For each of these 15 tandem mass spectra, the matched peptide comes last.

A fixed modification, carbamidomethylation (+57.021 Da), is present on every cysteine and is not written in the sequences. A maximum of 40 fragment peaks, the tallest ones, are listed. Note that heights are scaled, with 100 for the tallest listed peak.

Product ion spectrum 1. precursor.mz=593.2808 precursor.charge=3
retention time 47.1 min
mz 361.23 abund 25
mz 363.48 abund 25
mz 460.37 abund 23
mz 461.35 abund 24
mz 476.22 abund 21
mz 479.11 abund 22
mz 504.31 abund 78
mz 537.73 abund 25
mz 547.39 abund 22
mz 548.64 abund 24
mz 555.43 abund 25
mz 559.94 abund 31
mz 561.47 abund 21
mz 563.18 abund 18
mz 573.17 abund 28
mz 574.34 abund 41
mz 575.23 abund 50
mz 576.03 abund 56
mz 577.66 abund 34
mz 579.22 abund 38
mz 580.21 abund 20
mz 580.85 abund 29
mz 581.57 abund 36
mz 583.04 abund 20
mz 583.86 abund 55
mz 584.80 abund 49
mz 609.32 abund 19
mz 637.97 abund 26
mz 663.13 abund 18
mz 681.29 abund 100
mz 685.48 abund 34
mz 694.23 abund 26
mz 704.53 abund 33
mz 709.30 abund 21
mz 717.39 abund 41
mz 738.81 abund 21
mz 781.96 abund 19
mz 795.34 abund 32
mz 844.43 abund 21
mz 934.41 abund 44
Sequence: VAGYISLDDYSDAGGFK
Confidence: 90%
Modified residues: none; Monoisotopic mass: 1776.8206 Da; Share of listed intensity explained: 35%; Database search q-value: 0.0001; Measured neutral mass: 1776.821 Da
Labelled peaks:
| m/z | ion |
|---|---|
| 479.11 | y5 |
| 681.29 | y7 +SD |
| 844.43 | y8 +Y |
| 537.73 | y10++ +DD |
| 637.97 | y12++ +SL |
| 694.23 | y13++ +I |
| 504.31 | b5 |
| 704.53 | b7 +SL |
| 934.41 | b9 +DD |
| 461.35 | y5-H2O |
| 583.86 | b11-H2O++ |

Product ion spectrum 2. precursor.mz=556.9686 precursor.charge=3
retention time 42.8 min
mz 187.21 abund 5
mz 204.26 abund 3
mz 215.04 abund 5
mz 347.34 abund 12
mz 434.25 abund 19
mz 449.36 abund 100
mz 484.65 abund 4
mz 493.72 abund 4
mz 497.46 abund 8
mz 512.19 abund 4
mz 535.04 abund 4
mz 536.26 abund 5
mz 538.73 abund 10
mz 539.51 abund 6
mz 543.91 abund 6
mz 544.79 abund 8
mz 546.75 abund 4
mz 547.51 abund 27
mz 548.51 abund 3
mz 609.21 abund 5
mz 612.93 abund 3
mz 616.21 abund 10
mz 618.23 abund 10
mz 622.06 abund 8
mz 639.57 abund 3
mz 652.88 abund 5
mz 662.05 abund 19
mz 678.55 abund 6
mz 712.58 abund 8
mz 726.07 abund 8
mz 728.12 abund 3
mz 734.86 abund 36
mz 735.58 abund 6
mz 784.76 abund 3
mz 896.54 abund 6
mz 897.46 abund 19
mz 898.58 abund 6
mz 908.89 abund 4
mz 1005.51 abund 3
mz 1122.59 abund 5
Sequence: TVILGSHLDSVISGDR
Confidence: 99%
Modified residues: none; Monoisotopic mass: 1667.8842 Da; Share of listed intensity explained: 39%; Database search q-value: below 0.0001; Measured neutral mass: 1667.884 Da
Labelled peaks:
| m/z | ion |
|---|---|
| 347.34 | y3 +GDR |
| 434.25 | y4 +S |
| 547.51 | y5 +I |
| 622.06 | y12++ |
| 678.55 | y13++ +L |
| 734.86 | y14++ +I |
| 784.76 | y15++ +V |
| 1122.59 | b11 |
| 618.23 | b12++ +I |
| 662.05 | b13++ +S |
| 612.93 | y12-H2O++ |
| 726.07 | y14-H2O++ |
| 548.51 | y5 M+1 |

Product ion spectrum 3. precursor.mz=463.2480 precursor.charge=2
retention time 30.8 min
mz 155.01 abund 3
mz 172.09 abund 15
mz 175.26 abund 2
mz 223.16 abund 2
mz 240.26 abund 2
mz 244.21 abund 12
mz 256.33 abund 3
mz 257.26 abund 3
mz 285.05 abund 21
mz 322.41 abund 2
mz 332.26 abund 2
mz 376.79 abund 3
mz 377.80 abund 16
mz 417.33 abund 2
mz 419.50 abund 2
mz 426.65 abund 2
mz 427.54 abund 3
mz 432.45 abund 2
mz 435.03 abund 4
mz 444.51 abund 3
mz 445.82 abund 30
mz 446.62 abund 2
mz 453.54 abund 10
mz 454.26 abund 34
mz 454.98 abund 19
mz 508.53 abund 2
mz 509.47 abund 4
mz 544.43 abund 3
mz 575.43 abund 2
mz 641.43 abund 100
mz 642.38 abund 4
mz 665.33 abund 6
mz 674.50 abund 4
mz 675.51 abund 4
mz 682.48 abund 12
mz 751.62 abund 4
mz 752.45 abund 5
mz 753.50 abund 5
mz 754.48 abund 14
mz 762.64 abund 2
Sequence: GNLPNWPK
Confidence: 99%
Modified residues: none; Monoisotopic mass: 924.4818 Da; Share of listed intensity explained: 66%; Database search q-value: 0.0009; Measured neutral mass: 924.481 Da
Labelled peaks:
| m/z | ion |
|---|---|
| 244.21 | y2 +PK |
| 544.43 | y4 +NW |
| 641.43 | y5 +P |
| 754.48 | y6 +L |
| 377.80 | y6++ |
| 172.09 | b2 +GN |
| 285.05 | b3 +L |
| 682.48 | b6 +PNW |
| 155.01 | b2-NH3 |
| 665.33 | b6-NH3 |
| 257.26 | a3 |
| 454.26 | prec-H2O++ |
| 642.38 | y5 M+1 |

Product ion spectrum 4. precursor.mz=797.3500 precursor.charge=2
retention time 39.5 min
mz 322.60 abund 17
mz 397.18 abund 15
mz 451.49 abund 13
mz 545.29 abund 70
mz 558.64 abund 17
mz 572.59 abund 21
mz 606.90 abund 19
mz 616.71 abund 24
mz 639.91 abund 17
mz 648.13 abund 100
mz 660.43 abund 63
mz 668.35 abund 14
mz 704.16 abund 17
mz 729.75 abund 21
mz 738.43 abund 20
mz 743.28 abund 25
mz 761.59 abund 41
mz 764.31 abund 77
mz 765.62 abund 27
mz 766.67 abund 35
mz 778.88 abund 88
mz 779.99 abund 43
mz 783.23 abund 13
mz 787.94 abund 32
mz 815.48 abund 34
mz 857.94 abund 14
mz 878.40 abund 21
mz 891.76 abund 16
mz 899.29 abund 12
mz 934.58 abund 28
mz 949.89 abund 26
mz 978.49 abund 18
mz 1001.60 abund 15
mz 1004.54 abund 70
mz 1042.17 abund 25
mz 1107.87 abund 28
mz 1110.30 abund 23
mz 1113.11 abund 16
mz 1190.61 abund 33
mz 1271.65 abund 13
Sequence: TGSSAWGWTDPESGR
Confidence: 90%
Modified residues: none; Monoisotopic mass: 1592.6855 Da; Share of listed intensity explained: 30%; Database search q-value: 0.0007; Measured neutral mass: 1592.685 Da
Labelled peaks:
| m/z | ion |
|---|---|
| 545.29 | y5 |
| 660.43 | y6 +D |
| 761.59 | y7 +T |
| 1004.54 | y9 +GW |
| 1190.61 | y10 +W |
| 934.58 | b9 |
| 815.48 | b8-H2O |
| 787.94 | prec-H2O++ |

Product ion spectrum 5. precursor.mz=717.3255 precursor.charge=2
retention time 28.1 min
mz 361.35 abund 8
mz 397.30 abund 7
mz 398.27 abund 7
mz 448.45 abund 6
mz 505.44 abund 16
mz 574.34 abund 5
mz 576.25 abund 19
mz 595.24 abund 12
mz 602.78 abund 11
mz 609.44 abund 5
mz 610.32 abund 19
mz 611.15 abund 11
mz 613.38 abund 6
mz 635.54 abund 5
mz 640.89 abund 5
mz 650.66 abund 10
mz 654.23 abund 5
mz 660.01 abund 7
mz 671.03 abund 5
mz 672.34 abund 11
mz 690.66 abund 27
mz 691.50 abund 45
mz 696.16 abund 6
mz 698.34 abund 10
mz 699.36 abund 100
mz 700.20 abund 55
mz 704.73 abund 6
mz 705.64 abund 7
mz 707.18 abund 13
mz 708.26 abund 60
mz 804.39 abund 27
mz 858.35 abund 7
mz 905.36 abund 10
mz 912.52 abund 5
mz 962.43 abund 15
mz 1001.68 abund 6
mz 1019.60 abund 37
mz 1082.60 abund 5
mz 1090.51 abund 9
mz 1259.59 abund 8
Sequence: DNGGAGGTIDAGCLR
Confidence: 99%
Modified residues: only the fixed ones; Monoisotopic mass: 1432.6365 Da; Share of listed intensity explained: 47%; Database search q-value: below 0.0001; Measured neutral mass: 1432.636 Da
Labelled peaks:
| m/z | ion |
|---|---|
| 448.45 | y3 +CLR |
| 505.44 | y4 +G |
| 576.25 | y5 +A |
| 691.50 | y6 +D |
| 804.39 | y7 +I |
| 905.36 | y8 +T |
| 962.43 | y9 +G |
| 1019.60 | y10 +G |
| 1090.51 | y11 +A |
| 574.34 | y12++ +G |
| 602.78 | y13++ +G |
| 660.01 | y14++ +N |
| 858.35 | b10 |
| 1259.59 | b14 |
| 397.30 | b5-H2O |
| 613.38 | b8-NH3 |
| 912.52 | b11-NH3 |
| 708.26 | prec-H2O++ |

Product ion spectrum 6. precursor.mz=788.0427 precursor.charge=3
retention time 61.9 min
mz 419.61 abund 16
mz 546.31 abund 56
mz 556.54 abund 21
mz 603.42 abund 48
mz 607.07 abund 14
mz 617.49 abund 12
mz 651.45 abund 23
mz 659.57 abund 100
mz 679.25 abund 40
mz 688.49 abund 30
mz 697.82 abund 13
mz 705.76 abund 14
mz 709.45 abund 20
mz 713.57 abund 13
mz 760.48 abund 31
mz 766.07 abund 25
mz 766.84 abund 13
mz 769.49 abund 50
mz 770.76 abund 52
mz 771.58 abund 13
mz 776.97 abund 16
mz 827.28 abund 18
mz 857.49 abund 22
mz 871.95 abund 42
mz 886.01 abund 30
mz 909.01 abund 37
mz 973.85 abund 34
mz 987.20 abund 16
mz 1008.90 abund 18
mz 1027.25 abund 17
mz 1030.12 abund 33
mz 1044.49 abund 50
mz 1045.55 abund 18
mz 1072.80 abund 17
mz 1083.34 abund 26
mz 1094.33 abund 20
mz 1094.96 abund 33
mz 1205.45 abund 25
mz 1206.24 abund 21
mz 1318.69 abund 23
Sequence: TADYVVENLEALGDYYEIER
Confidence: 90%
Modified residues: none; Monoisotopic mass: 2361.1012 Da; Share of listed intensity explained: 52%; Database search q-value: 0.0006; Measured neutral mass: 2361.106 Da
Labelled peaks:
| m/z | ion |
|---|---|
| 546.31 | y4 |
| 709.45 | y5 +Y |
| 1044.49 | y8 +GDY |
| 679.25 | y11++ +EAL |
| 857.49 | y14++ +ENL |
| 1205.45 | b11 |
| 603.42 | b11++ |
| 1318.69 | b12 +L |
| 659.57 | b12++ |
| 688.49 | b13++ +G |
| 827.28 | b15++ +DY |
| 909.01 | b16++ +Y |
| 973.85 | b17++ +E |
| 1030.12 | b18++ +I |
| 1094.96 | b19++ +E |
| 1045.55 | y8 M+1 |

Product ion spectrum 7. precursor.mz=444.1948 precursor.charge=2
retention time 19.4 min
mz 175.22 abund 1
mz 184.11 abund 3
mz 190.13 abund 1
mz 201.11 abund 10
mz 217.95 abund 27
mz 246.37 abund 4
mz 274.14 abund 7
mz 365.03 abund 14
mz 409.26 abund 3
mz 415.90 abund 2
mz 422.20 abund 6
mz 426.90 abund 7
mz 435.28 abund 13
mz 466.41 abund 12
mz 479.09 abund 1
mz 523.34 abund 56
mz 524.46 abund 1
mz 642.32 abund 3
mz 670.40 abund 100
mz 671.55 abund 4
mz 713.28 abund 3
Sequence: GCFGGYAR
Confidence: 99%
Modified residues: only the fixed ones; Monoisotopic mass: 886.3756 Da; Share of listed intensity explained: 93%; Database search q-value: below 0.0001; Measured neutral mass: 886.375 Da
Labelled peaks:
| m/z | ion |
|---|---|
| 175.22 | y1 +R |
| 246.37 | y2 +A |
| 409.26 | y3 +Y |
| 466.41 | y4 +G |
| 523.34 | y5 +G |
| 670.40 | y6 +F |
| 217.95 | b2 +GC |
| 365.03 | b3 +F |
| 422.20 | b4 +G |
| 642.32 | b6 +GY |
| 713.28 | b7 +A |
| 201.11 | b2-NH3 |
| 190.13 | a2 |
| 435.28 | prec-H2O++ |
| 524.46 | y5 M+1 |
| 671.55 | y6 M+1 |

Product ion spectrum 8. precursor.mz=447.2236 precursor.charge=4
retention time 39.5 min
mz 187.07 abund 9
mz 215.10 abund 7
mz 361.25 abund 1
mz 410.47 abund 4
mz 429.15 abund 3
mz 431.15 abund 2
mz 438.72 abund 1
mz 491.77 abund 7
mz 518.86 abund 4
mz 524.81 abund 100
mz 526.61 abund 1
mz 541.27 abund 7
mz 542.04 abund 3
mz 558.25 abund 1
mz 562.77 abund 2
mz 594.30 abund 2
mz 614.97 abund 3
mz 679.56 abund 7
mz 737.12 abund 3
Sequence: TLVDEFPCRPHWTK
Confidence: 90%
Modified residues: only the fixed ones; Monoisotopic mass: 1784.8668 Da; Share of listed intensity explained: 87%; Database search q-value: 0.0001; Measured neutral mass: 1784.865 Da
Labelled peaks:
| m/z | ion |
|---|---|
| 614.97 | y9++ |
| 410.47 | y9+++ |
| 679.56 | y10++ +E |
| 737.12 | y11++ +D |
| 491.77 | y11+++ |
| 524.81 | y12+++ +V |
| 215.10 | b2 +TL |
| 429.15 | b4 +VD |
| 558.25 | b5 +E |
| 187.07 | a2 |

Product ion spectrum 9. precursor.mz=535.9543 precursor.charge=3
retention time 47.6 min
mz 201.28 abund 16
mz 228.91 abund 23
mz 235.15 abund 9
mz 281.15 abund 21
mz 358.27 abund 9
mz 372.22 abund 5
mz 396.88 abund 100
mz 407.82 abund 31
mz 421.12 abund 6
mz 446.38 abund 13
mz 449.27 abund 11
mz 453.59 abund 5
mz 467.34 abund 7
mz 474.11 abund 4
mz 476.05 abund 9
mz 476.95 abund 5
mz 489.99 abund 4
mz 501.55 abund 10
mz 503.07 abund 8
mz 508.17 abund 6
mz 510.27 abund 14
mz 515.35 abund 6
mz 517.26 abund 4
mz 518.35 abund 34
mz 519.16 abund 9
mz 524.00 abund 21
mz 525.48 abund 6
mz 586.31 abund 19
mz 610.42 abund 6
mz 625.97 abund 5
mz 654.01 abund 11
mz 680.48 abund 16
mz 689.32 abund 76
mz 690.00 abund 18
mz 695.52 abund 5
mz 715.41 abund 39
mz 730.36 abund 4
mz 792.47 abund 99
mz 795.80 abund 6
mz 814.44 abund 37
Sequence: DIASTVQVPSNSLFK
Confidence: 99%
Modified residues: none; Monoisotopic mass: 1604.8410 Da; Share of listed intensity explained: 69%; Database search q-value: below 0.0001; Measured neutral mass: 1604.841 Da
Labelled peaks:
| m/z | ion |
|---|---|
| 695.52 | y6 |
| 792.47 | y7 +P |
| 396.88 | y7++ |
| 446.38 | y8++ +V |
| 510.27 | y9++ +Q |
| 610.42 | y11++ +TV |
| 654.01 | y12++ +S |
| 689.32 | y13++ +A |
| 228.91 | b2 +DI |
| 715.41 | b7 |
| 358.27 | b7++ |
| 814.44 | b8 +V |
| 407.82 | b8++ |
| 730.36 | b14++ |
| 501.55 | y9-H2O++ |
| 680.48 | y13-H2O++ |
| 201.28 | a2 |

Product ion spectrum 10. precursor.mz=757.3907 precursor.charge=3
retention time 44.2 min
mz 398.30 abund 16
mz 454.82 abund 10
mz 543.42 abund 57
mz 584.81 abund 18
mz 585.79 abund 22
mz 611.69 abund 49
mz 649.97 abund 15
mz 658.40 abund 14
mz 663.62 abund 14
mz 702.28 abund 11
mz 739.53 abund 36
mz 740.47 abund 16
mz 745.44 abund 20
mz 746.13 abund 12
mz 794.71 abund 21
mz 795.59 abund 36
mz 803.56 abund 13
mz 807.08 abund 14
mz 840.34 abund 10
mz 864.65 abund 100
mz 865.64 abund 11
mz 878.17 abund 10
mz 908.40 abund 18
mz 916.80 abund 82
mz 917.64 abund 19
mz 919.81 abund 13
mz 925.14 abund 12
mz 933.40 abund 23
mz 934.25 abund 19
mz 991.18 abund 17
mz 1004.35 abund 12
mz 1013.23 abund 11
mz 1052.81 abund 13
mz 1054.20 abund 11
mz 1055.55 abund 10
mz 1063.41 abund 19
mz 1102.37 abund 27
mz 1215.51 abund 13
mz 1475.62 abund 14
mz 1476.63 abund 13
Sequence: [Gln->pyro-Glu]-QNVNPGHVTGDLFIHDPTVVK
Confidence: 90%
Modified residues: cyclisation to pyroglutamate on the N-terminus; Monoisotopic mass: 2269.1491 Da; Share of listed intensity explained: 59%; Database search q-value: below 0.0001; Measured neutral mass: 2269.150 Da
Labelled peaks:
| m/z | ion |
|---|---|
| 543.42 | y5 |
| 658.40 | y6 +D |
| 795.59 | y7 +H |
| 398.30 | y7++ |
| 908.40 | y8 +I |
| 454.82 | y8++ |
| 1055.55 | y9 +F |
| 584.81 | y10++ +L |
| 916.80 | y17++ |
| 611.69 | y17+++ |
| 1102.37 | b11 |
| 1215.51 | b12 +L |
| 1475.62 | b14 +FI |
| 807.08 | b15++ +H |
| 864.65 | b16++ +D |
| 1013.23 | b19++ +PTV |
| 702.28 | a7 |
| 1476.63 | b14 M+1 |

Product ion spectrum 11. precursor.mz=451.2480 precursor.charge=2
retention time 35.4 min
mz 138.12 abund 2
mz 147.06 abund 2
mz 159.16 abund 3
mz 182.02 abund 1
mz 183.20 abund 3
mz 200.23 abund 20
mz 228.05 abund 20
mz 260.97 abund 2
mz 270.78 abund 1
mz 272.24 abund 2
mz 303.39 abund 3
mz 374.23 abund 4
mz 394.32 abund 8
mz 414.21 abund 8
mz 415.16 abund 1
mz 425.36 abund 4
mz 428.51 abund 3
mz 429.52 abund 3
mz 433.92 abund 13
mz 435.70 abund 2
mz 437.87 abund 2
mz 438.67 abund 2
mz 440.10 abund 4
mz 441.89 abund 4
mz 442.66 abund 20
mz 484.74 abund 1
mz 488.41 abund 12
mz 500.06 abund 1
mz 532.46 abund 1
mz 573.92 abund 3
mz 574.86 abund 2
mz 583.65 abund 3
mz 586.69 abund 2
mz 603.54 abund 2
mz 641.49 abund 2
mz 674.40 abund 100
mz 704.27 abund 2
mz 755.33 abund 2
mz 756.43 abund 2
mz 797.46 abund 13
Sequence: NLWNLNK
Confidence: 99%
Modified residues: none; Monoisotopic mass: 900.4818 Da; Share of listed intensity explained: 62%; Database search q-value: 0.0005; Measured neutral mass: 900.481 Da
Labelled peaks:
| m/z | ion |
|---|---|
| 374.23 | y3 +LNK |
| 488.41 | y4 +N |
| 674.40 | y5 +W |
| 394.32 | y6++ +L |
| 228.05 | b2 +NL |
| 414.21 | b3 +W |
| 755.33 | b6 +NLN |
| 200.23 | a2 |
| 159.16 | imm(W) |
| 415.16 | b3 M+1 |

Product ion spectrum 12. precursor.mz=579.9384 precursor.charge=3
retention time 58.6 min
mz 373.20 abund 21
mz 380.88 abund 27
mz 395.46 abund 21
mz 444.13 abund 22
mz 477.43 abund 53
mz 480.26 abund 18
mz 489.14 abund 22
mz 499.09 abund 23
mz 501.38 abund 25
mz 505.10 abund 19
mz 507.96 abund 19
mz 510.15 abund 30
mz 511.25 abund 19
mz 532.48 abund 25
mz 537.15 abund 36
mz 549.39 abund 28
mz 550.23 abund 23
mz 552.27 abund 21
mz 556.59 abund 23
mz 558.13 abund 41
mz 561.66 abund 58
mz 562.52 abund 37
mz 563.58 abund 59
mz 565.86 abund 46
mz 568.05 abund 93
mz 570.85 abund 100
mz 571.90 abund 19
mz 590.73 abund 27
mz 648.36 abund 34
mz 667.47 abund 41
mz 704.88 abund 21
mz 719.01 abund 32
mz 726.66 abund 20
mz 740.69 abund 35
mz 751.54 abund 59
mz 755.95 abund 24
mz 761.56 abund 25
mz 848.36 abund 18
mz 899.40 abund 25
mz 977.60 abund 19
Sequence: FAWWGAEENGLWGSK
Confidence: 99%
Modified residues: none; Monoisotopic mass: 1736.7947 Da; Share of listed intensity explained: 15%; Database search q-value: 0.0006; Measured neutral mass: 1736.793 Da
Labelled peaks:
| m/z | ion |
|---|---|
| 477.43 | y4 |
| 761.56 | y7 +NGL |
| 667.47 | y12++ |
| 648.36 | b5 |
| 848.36 | b7 +AE |
| 977.60 | b8 +E |

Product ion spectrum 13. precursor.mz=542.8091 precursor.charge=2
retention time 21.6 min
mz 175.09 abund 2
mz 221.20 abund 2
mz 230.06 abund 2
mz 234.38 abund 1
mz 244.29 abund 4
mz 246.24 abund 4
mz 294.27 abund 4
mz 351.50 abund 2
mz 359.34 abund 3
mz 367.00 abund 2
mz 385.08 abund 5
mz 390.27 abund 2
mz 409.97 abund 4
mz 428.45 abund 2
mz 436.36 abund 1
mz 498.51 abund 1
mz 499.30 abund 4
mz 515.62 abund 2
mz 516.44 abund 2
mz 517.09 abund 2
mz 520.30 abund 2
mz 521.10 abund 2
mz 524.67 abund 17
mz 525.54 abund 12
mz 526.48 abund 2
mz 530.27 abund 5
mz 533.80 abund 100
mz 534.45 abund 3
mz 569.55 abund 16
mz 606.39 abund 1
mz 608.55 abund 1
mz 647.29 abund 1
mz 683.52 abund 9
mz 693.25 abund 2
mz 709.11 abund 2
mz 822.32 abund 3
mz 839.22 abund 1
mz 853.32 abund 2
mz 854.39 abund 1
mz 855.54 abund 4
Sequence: QTTANPIIAR
Confidence: 99%
Modified residues: none; Monoisotopic mass: 1083.6037 Da; Share of listed intensity explained: 59%; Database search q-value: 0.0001; Measured neutral mass: 1083.604 Da
Labelled peaks:
| m/z | ion |
|---|---|
| 246.24 | y2 +AR |
| 359.34 | y3 +I |
| 569.55 | y5 +PI |
| 683.52 | y6 +N |
| 855.54 | y8 +TA |
| 499.30 | b5-NH3 |
| 533.80 | prec-H2O++ |

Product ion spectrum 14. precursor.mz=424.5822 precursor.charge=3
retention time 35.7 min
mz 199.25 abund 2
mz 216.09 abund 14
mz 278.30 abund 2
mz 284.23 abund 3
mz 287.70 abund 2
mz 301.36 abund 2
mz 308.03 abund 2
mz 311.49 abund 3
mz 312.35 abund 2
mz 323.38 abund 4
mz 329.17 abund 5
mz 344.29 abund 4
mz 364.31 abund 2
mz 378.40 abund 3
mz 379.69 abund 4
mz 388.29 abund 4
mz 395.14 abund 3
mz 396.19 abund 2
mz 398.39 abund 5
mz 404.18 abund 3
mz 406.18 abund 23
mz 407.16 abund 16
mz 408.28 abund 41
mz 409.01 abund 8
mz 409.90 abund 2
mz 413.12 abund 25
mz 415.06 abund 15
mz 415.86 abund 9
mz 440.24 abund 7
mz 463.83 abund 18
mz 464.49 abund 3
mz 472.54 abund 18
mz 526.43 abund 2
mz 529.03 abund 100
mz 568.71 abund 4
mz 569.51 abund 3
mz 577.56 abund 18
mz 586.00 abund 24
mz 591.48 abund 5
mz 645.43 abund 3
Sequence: TNIQGIADALKK
Confidence: 99%
Modified residues: none; Monoisotopic mass: 1270.7245 Da; Share of listed intensity explained: 54%; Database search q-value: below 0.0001; Measured neutral mass: 1270.725 Da
Labelled peaks:
| m/z | ion |
|---|---|
| 388.29 | y3 +LKK |
| 645.43 | y6 +ADA |
| 323.38 | y6++ |
| 379.69 | y7++ +I |
| 408.28 | y8++ +G |
| 472.54 | y9++ +Q |
| 529.03 | y10++ +I |
| 586.00 | y11++ +N |
| 216.09 | b2 +TN |
| 329.17 | b3 +I |
| 440.24 | b4-NH3 |

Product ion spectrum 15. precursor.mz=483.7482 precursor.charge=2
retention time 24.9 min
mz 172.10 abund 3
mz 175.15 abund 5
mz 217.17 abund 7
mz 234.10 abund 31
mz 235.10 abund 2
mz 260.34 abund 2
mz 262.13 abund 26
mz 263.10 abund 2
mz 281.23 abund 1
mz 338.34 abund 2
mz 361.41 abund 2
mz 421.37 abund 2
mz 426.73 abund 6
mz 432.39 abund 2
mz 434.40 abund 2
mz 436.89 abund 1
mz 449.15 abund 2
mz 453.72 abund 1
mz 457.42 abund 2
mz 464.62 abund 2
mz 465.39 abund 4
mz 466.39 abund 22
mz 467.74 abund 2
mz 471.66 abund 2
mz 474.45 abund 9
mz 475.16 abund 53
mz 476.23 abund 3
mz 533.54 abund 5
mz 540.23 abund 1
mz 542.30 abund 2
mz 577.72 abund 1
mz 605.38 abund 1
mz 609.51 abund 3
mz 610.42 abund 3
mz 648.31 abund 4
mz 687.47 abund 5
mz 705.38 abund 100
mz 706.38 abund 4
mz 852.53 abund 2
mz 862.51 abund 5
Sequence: NFGDTATLK
Confidence: 99%
Modified residues: none; Monoisotopic mass: 965.4818 Da; Share of listed intensity explained: 71%; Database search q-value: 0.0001; Measured neutral mass: 965.482 Da
Labelled peaks:
| m/z | ion |
|---|---|
| 361.41 | y3 +TLK |
| 533.54 | y5 +TA |
| 648.31 | y6 +D |
| 705.38 | y7 +G |
| 426.73 | y8++ +F |
| 262.13 | b2 +NF |
| 434.40 | b4 +GD |
| 687.47 | y7-H2O |
| 234.10 | a2 |
| 475.16 | prec-H2O++ |
| 706.38 | y7 M+1 |

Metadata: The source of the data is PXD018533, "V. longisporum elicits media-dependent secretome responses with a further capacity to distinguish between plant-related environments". Organism of origin: Verticillium longisporum. Protease: trypsin. How were the spectra acquired? On LTQ Orbitrap Velos, using CID. Fragments were measured at unit resolution, so match them within 0.5 m/z.